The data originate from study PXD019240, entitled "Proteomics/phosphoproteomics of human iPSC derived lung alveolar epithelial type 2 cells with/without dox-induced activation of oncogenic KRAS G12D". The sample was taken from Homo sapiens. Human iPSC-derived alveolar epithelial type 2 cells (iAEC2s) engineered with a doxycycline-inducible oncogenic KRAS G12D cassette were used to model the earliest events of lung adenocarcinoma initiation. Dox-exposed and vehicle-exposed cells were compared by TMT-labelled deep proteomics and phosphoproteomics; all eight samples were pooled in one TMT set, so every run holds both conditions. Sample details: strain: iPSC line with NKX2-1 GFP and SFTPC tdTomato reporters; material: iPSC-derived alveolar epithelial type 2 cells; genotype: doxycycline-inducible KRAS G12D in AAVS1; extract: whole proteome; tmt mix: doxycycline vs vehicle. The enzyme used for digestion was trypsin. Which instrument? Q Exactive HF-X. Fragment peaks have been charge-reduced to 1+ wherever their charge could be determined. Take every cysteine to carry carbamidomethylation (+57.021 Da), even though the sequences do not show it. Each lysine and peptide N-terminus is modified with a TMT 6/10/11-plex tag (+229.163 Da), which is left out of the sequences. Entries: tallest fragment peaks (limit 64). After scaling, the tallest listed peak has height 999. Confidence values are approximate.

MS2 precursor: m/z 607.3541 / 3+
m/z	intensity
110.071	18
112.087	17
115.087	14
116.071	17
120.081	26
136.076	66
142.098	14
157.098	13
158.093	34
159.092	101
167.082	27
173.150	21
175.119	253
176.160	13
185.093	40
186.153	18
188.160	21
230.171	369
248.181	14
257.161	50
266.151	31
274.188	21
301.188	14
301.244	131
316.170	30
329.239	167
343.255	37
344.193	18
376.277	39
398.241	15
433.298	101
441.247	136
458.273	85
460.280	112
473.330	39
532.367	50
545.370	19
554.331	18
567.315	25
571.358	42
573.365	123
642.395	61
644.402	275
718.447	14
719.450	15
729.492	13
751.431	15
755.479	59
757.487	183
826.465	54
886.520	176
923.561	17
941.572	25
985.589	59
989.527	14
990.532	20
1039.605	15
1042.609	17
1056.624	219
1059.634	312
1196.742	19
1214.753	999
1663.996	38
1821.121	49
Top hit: LPQNSGYIWVGK (0.90)
Theoretical neutral mass: 1819.0398 Da
Share of listed intensity explained: 17%
Protein match: Scinderin (SCIN, Q9Y6U3)
Position in protein: 545-556
Neutral mass: 1819.040 Da
Matched peaks:
136.076  immonium Y
159.092  immonium W
230.171  whole tag
343.255  b1
376.277  y1
433.298  y2
532.367  y3
718.447  y4
751.431  b5-H2O
826.465  b6
989.527  b7